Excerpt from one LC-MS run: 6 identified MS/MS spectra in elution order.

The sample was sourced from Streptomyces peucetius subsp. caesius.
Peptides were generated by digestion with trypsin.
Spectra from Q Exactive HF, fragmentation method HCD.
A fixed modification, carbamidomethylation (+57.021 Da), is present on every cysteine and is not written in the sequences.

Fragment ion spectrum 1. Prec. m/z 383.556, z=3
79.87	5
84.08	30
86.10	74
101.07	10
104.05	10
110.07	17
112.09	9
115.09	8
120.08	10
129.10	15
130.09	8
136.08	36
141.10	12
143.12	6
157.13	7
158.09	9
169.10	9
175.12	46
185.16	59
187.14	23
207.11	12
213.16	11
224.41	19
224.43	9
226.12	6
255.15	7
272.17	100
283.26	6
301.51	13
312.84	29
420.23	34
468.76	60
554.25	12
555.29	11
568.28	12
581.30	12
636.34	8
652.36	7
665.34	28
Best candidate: VLPAGRPGEPR, 0.99
Identified fragments: immonium L/I = 86.10; immonium R-NH3 = 112.09; int(PA-CO) = 141.10; y1-NH3 = 158.09; int(PA) = 169.10; y1 = 175.12; a2 = 185.16; b2 = 213.16; int(PAG) = 226.12; y2-NH3 = 255.15; y2 = 272.17; y9+++ = 312.84; y8++ = 420.23; y9++ = 468.76; y5 = 555.29

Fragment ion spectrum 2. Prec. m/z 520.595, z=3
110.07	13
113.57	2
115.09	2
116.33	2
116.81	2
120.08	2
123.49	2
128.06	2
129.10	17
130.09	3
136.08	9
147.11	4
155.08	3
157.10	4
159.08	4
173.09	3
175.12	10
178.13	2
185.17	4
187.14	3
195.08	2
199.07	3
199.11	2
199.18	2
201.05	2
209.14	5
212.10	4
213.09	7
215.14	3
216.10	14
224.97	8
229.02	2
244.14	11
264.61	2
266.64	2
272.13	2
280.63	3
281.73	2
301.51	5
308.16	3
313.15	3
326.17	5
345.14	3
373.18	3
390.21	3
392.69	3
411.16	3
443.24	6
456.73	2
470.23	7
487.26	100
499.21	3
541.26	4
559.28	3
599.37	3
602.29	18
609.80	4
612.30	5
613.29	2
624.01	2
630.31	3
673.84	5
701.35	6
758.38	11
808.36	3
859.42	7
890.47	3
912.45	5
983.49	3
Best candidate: SQETLAATGVDPNTR, 0.99
Identified fragments: int(GV-CO) = 129.10; int(AT-H2O) = 155.08; int(GV) = 157.10; int(TG) = 159.08; int(AT) = 173.09; y1 = 175.12; int(TL-CO) = 187.14; b2-NH3 = 199.07; int(PN) = 212.10; int(DP) = 213.09; int(TL) = 215.14; b2 = 216.10; y4++ = 244.14; int(PNT) = 313.15; b3 = 345.14; y3 = 390.21; y9-H2O++ = 456.73; y4-NH3 = 470.23; y4 = 487.26; b5-H2O = 541.26; b5 = 559.28; y5 = 602.29; b6-H2O = 612.30; b6-NH3 = 613.29; b6 = 630.31; b7 = 701.35; y7 = 758.38; b9 = 859.42; y9-H2O = 912.45; y10-H2O = 983.49

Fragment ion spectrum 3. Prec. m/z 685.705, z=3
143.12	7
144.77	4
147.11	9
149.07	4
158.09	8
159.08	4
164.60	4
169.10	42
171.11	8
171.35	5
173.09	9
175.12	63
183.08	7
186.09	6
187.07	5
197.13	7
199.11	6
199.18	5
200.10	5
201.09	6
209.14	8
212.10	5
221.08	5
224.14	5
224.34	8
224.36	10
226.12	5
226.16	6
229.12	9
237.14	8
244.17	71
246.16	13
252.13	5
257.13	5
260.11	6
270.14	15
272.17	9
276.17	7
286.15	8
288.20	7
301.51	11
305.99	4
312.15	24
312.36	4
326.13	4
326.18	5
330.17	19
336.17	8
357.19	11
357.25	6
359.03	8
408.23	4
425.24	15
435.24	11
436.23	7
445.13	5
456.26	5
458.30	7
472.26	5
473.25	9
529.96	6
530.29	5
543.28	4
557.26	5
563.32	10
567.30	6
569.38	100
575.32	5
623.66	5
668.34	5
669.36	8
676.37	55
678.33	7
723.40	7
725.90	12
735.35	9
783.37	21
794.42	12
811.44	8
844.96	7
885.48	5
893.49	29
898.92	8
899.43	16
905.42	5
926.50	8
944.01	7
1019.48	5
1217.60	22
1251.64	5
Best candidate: PATPTHVPEPSRTDPALIR, 0.99
Identified fragments: y1-NH3 = 158.09; b2 = 169.10; y1 = 175.12; b3-H2O = 252.13; b3 = 270.14; y2 = 288.20; int(PTH) = 336.17; int(PTHV) = 435.24; y10++ = 563.32; y5 = 569.38; int(PEPSRT) = 668.34; y12++ = 676.37; y13++ = 725.90; b14-NH3++ = 735.35; y15++ = 844.96; y16++ = 893.49; y17++ = 944.01

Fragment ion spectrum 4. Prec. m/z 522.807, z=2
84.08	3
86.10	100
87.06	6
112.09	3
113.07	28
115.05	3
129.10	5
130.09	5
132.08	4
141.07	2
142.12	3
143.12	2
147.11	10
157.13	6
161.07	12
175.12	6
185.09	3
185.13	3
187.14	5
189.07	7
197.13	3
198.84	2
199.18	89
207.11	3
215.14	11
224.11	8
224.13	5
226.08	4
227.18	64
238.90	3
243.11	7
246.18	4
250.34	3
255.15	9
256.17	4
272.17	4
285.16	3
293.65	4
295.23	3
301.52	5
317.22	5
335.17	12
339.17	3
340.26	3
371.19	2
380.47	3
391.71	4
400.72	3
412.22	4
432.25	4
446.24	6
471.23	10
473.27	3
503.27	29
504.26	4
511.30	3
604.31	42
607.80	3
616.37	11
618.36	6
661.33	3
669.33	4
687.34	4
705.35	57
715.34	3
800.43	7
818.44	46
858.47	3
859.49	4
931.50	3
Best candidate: LLLTTGSSPR, 0.99
Identified fragments: immonium L/I = 86.10; immonium R-NH3 = 112.09; y1 = 175.12; int(SP) = 185.09; int(LT-CO) = 187.14; int(LT-H2O) = 197.13; a2 = 199.18; int(LT) = 215.14; b2 = 227.18; y2-NH3 = 255.15; y2 = 272.17; y6-H2O++ = 293.65; b3 = 340.26; y8-H2O++ = 400.72; y4 = 446.24; y6 = 604.31; y7-H2O = 687.34; y7 = 705.35; y8-H2O = 800.43; y8 = 818.44
Probable second peptide in the scan: GMNQLADAVK, charge 2, m/z 523.77; its peaks: y1 = 147.11; b2 = 189.07; y2 = 246.18; y3 = 317.22; y4 = 432.25; y6 = 616.37; y8 = 858.47

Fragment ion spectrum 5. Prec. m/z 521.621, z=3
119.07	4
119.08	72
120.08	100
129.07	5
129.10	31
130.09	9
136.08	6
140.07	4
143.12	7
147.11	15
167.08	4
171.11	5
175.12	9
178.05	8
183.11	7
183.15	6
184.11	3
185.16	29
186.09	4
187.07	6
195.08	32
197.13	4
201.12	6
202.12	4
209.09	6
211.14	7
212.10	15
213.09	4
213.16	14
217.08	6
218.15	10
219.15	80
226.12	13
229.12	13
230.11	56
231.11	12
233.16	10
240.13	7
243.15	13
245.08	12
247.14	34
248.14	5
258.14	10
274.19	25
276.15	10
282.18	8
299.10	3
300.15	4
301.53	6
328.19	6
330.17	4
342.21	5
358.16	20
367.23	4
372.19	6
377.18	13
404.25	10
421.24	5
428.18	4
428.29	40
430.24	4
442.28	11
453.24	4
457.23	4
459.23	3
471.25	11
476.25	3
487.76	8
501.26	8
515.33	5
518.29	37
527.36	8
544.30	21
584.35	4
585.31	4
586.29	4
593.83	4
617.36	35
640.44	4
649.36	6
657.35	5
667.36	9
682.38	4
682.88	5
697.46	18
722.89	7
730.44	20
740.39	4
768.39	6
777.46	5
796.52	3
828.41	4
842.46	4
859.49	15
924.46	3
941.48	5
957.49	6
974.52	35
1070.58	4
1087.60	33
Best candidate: TQFVLDELVNKEK, 0.99
Identified fragments: immonium F = 120.08; y1-H2O = 129.10; y1-NH3 = 130.09; y1 = 147.11; int(VL-CO) = 185.16; int(LD-CO) = 201.12; a2 = 202.12; b2-H2O = 212.10; b2-NH3 = 213.09; int(VL) = 213.16; int(DE-CO) = 217.08; int(FV-CO) = 219.15; int(LD) = 229.12; b2 = 230.11; int(NK) = 243.15; int(DE) = 245.08; int(FV) = 247.14; y2-H2O = 258.14; y2 = 276.15; int(VLD) = 328.19; int(VNK) = 342.21; int(LDE) = 358.16; int(NKE) = 372.19; b3 = 377.18; y3 = 404.25; y7-H2O++ = 421.24; y7++ = 430.24; int(VLDE) = 457.23; b4-NH3 = 459.23; int(VNKE) = 471.25; b4 = 476.25; y8++ = 487.76; y4-NH3 = 501.26; y4 = 518.29; y9++ = 544.30; y10++ = 593.83; y5 = 617.36; y11++ = 667.36; y12-NH3++ = 722.89; y6 = 730.44; y7-NH3 = 842.46; y7 = 859.49; y8-NH3 = 957.49; y8 = 974.52; y9-NH3 = 1070.58; y9 = 1087.60

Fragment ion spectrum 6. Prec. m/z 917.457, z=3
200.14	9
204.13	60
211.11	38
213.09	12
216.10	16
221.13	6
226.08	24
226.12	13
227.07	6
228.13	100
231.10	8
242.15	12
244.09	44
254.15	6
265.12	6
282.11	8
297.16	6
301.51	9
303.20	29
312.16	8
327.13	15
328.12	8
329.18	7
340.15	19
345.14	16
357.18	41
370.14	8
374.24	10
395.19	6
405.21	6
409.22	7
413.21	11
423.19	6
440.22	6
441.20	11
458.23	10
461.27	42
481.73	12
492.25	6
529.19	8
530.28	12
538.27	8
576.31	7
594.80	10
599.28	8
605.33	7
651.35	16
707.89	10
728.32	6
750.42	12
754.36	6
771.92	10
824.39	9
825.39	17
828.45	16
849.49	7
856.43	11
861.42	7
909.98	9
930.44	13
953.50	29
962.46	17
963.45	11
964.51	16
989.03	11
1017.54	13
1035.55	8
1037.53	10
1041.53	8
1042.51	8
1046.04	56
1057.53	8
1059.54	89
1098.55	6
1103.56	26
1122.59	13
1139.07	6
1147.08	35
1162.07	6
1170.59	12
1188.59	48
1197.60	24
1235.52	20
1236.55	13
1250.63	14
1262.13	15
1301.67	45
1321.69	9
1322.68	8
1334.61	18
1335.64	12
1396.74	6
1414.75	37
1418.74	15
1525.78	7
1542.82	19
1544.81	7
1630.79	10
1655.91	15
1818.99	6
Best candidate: INETSDGGASYLQLLEPTREDSAVGK, 0.99
Identified fragments: a2 = 200.14; y2 = 204.13; b2-NH3 = 211.11; int(ET-H2O) = 213.09; int(GAS) = 216.10; int(NE-H2O) = 226.08; b2 = 228.13; int(ET) = 231.10; int(LQ) = 242.15; int(NE) = 244.09; y3 = 303.20; int(NET-H2O) = 327.13; a3 = 329.18; b3-NH3 = 340.15; int(NET) = 345.14; b3 = 357.18; y4 = 374.24; int(YLQ) = 405.21; b4-H2O = 440.22; b4-NH3 = 441.20; b4 = 458.23; y5 = 461.27; int(SYLQ) = 492.25; y10++ = 530.28; y6 = 576.31; y11++ = 594.80; int(PTRED) = 599.28; y12++ = 651.35; y13++ = 707.89; y14++ = 771.92; y15++ = 828.45; y16++ = 909.98; y17++ = 953.50; y18++ = 989.03; y19++ = 1017.54; y20-NH3++ = 1037.53; y10-H2O = 1041.53; y10-NH3 = 1042.51; y20++ = 1046.04; y10 = 1059.54; y21++ = 1103.56; y22++ = 1147.08; y11-H2O = 1170.59; y11 = 1188.59; y23++ = 1197.60; y24++ = 1262.13; y12 = 1301.67; y13-H2O = 1396.74; y13 = 1414.75; y14-NH3 = 1525.78; y14 = 1542.82; y15 = 1655.91; y16 = 1818.99